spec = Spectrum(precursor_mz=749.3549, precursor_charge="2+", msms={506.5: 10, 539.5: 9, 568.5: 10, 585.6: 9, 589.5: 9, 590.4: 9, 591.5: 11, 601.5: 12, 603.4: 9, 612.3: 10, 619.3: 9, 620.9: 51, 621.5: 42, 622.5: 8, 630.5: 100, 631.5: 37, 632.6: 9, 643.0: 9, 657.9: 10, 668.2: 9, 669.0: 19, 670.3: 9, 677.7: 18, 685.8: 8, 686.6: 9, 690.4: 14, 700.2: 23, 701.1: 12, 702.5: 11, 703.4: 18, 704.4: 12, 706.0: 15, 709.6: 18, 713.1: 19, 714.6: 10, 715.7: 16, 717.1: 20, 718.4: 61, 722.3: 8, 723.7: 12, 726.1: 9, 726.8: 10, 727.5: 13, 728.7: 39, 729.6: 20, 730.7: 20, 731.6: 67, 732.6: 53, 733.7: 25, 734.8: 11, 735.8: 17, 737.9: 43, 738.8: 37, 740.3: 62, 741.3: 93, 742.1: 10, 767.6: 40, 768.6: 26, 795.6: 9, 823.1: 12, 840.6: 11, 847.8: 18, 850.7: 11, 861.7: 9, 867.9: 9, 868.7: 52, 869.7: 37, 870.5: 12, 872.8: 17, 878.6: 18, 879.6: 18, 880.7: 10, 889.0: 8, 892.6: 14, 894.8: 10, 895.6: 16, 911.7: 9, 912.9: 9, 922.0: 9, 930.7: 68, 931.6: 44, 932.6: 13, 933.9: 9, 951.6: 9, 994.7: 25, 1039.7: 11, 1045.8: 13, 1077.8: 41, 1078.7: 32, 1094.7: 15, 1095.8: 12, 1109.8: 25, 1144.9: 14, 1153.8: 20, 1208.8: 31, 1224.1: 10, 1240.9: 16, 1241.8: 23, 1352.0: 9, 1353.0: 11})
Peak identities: 568.5 = b_5; 620.9 = y_9++; 630.5 = y_5; 631.5 = y_5 iso1; 677.7 = y_10++; 731.6 = b_6; 740.3 = parent-H2O++; 767.6 = y_6; 768.6 = y_6 iso1; 850.7 = b_7-H2O; 868.7 = b_7; 869.7 = b_7 iso1; 930.7 = y_7; 931.6 = y_7 iso1; 1077.8 = y_8; 1078.7 = y_8 iso1; 1094.7 = b_9; 1095.8 = b_9 iso1; 1240.9 = y_9
Best hit: SGIYFYHPEQEK - 99%
Modifications: none
Elemental formula: C70H96N16O21
Theoretical neutral mass: 1496.6936 Da
Explained intensity: 36%
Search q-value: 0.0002
Neutral mass: 1496.695 Da

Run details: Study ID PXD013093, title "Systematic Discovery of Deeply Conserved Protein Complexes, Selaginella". The sample analysed here came from Selaginella moellendorffii. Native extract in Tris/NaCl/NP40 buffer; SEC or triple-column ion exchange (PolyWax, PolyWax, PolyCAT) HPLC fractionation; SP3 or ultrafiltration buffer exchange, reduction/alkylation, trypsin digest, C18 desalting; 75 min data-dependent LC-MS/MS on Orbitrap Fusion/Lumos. Experimental condition: run type: fraction series; material: green tissue; extract: native protein extract, size exclusion chromatography; fraction: SEC fraction 23. The digestion used trypsin. For these measurements the instrument was Orbitrap Fusion Lumos. Fragment masses are of low resolution, good to about 0.5 m/z.